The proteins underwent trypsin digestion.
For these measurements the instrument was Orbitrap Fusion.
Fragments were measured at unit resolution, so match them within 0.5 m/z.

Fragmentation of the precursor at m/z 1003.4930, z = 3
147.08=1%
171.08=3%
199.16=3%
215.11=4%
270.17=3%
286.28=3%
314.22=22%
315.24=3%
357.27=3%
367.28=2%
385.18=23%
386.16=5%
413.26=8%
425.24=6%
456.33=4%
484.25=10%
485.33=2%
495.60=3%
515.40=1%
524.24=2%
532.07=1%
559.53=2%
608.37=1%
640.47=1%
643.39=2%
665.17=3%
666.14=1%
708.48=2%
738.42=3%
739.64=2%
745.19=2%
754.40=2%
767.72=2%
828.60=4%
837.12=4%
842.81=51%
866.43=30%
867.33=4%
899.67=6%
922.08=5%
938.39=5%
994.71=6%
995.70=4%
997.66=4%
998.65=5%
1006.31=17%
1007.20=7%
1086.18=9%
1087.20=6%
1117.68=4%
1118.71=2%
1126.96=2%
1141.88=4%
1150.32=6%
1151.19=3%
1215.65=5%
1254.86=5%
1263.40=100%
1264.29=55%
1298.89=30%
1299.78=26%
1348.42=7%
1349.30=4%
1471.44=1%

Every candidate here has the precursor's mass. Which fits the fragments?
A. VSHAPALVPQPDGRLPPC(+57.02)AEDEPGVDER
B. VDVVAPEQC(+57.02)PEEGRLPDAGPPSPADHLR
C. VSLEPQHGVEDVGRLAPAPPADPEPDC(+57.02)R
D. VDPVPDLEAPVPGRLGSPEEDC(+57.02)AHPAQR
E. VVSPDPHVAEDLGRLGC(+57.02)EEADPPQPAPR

B, i.e. VDVVAPEQC(+57.02)PEEGRLPDAGPPSPADHLR. How many b and y ions match? 2 for A, 21 for B, 1 for C, 4 for D and 3 for E.

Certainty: 99%
Explained peaks:
- 215.11: b(2)
- 270.17: y(2)-H2O
- 286.28: a(3)
- 314.22: b(3)
- 385.18: a(4)
- 413.26: b(4)
- 425.24: y(3)
- 456.33: a(5)
- 484.25: b(5)
- 485.33: b(5) isotope
- 828.60: y(16)++
- 842.81: y(23)+++
- 866.43: y(24)+++
- 1006.31: y(19)++
- 1086.18: y(20)++
- 1117.68: y(11)
- 1118.71: y(11) isotope
- 1150.32: y(21)++
- 1215.65: y(12)-NH3
- 1263.40: y(23)++
- 1298.89: y(24)++
- 1348.42: y(25)++